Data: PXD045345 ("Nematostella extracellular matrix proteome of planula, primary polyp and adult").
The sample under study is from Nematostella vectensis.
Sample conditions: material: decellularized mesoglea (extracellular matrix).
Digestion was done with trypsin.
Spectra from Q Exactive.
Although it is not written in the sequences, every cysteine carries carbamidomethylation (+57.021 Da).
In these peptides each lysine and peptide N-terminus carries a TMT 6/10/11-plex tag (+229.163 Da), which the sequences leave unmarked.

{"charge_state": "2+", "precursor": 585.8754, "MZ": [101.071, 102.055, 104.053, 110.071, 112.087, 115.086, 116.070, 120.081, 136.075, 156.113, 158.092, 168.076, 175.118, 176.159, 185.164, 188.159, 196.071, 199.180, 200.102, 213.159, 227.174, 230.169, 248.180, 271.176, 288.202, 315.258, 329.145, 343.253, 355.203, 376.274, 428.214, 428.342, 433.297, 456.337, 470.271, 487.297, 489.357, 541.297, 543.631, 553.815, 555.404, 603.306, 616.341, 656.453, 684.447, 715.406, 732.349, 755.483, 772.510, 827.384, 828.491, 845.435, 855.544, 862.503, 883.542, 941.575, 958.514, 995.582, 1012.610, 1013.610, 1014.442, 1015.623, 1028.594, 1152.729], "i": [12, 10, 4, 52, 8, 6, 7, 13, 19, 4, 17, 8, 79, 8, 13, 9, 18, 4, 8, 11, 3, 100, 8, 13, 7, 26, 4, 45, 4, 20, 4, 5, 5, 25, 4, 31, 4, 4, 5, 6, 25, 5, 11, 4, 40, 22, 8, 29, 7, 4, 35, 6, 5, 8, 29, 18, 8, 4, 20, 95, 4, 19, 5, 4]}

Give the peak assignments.
y1 +R (175.118) | y2 +I (288.202) | y4 +AQ (487.297) | y5 +E (616.341) | y6 +V (715.406) | y7 +I (828.491) | b1 +L (343.253) | b2 +I (456.337) | b3 +V (555.404) | b4 +E (684.447) | b5 +A (755.483) | b6 +Q (883.542) | y1-NH3 (158.092) | y2-NH3 (271.176) | y4-NH3 (470.271) | a1 (315.258) | a2 (428.342) | a4 (656.453) | a6 (855.544) | internal-IV-CO (185.164) | internal-AQ (200.102) | internal-IV (213.159) | internal-EAQ (329.145) | internal-VEAQ (428.214) | immonium Q (101.071) | immonium E (102.055) | immonium R-NH3 (112.087) | cleaved tag (230.169)

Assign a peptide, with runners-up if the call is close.
#1 LIVEAQIR	99%

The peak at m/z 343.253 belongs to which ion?
The peak at m/z 343.253 is b1: the first residue (L), charge 1+.

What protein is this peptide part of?
Uncharacterized protein (NEMVEDRAFT_v1g242428, A7S2M2), residues 139 to 146.

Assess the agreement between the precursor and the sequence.
The calculated m/z is 585.8740, so the error is +2.3 ppm.